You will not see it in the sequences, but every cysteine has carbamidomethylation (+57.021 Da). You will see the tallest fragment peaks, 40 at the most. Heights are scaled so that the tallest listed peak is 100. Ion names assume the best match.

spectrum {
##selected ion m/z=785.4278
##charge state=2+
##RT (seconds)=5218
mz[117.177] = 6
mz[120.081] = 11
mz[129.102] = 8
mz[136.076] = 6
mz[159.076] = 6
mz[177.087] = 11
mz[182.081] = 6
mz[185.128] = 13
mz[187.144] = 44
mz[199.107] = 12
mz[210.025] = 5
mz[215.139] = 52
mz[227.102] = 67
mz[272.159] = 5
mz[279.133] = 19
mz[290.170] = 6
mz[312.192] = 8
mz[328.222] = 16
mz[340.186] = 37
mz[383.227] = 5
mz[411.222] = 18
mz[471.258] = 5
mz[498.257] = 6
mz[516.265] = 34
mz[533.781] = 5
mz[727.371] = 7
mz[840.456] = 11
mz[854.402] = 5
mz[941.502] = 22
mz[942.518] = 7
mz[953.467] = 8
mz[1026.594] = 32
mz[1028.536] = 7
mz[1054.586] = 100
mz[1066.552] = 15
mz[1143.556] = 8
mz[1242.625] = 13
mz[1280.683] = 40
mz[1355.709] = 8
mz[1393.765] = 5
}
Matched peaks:
y2 +AS: 177.087
y3 +I: 290.170
y5 +PE: 516.265
y9: 1028.536
y10 +D: 1143.556
y11 +V: 1242.625
y12 +I: 1355.709
b2 +TL: 215.139
b3 +I: 328.222
b8: 941.502
b8²⁺: 471.258
b9 +I: 1054.586
b11 +PE: 1280.683
b12 +I: 1393.765
y2-H2O: 159.076
y3-H2O: 272.159
y5-H2O: 498.257
a2: 187.144
a9: 1026.594
int IA: 185.128
int PE-CO: 199.107
int PE: 227.102
int EIP: 340.186
int PEIA: 411.222
Best match: TLIVDNREIPEIAS (prob. 0.99)
Share of listed intensity explained: 81% | Source protein: Fas apoptotic inhibitory molecule 1 (FAIM, Q9NVQ4) | Position in protein: 166-179 | Taxon: Homo sapiens | Measured neutral mass: 1568.841 Da

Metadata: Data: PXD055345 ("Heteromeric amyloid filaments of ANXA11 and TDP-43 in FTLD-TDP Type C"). Sample species: Homo sapiens. Experimental condition: material: prefrontal cortex, sarkosyl-insoluble filament extract; clinical group: FTLD-TDP type C; extract: sarkosyl-insoluble, chymotrypsin digest; fraction: 2. Enzymatic digestion was performed using chymotrypsin. Fragmentation was carried out by HCD, with Q Exactive Plus as the instrument.